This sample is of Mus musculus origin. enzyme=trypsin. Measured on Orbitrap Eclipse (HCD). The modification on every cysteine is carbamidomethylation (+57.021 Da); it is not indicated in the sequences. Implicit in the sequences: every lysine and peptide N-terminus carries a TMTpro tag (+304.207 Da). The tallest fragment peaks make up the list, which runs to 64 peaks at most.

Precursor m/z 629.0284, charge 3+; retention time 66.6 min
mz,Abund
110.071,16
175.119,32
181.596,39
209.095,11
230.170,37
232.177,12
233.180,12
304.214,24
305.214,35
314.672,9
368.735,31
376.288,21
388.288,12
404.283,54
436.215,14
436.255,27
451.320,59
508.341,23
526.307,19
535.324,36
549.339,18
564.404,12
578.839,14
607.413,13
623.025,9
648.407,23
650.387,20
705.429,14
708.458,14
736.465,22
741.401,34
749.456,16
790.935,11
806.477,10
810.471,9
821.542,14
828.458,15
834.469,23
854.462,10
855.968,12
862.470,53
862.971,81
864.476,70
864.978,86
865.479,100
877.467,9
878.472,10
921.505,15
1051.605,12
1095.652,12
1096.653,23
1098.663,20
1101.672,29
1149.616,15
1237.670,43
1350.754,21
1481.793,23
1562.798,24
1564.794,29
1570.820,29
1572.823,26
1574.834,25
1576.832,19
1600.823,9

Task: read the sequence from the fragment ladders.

For precursor m/z 629.0284 and charge 3+: neutral mass 1884.063 Da.

y ladder, read from the C-terminal end, beginning with water plus a proton (19.018):
y1 175.119: +156.101 = R
y3 736.465: +561.346 = possibly E + K(+304.21) (order not shown)
y? 1051.605: +315.140 = possibly E + W (order not shown)
y? 1237.670: +186.065 = possibly W, or A + D, or E + G (order not shown)
y? 1350.754: +113.084 = L/I
y? 1481.793: +131.039 = M
Gap between the last y ion and the whole peptide (MH+): 403.28 = V with the terminal +304.21

b series, reading in from the N-terminus, initial value a proton (1.007):
b1 404.283: +403.276 = V with the terminal +304.21
b2 535.324: +131.041 = M
b3 648.407: +113.083 = L/I
b4 705.429: +57.022 = G
b5 834.469: +129.040 = E
b6 921.505: +87.036 = S
b8 1149.616: +228.111 = possibly D + L/I, or E + V, or M + P (order not shown)
From the final b ion to the whole peptide (MH+ minus water): 717.44 = a gap (residues unknown)

That gives VMLGES{228.111}{561.346}R; these steps do not settle the rest. L stands for leucine or isoleucine, which have the same mass.

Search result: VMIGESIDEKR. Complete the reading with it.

- ID: calculated 228.111, observed 228.111
- EK[+304.2071]: calculated 561.345, observed 561.346
Calculated mass 1884.064 Da; observed 1884.063 Da.

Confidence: very strong
Labelled peaks: 175.119 [y1]; 304.214 [y2 2+]; 305.214 [cleaved tag]; 368.735 [y3 2+]; 376.288 [a1]; 404.283 [b1]; 526.307 [y6 2+]; 535.324 [b2]; 623.025 [prec-H2O 3+]; 648.407 [b3]; 705.429 [b4]; 736.465 [y3]; 741.401 [y10 2+]; 806.477 [a5]; 834.469 [b5]; 921.505 [b6]; 1051.605 [y6]; 1149.616 [b8]; 1237.670 [y8]; 1350.754 [y9]; 1481.793 [y10]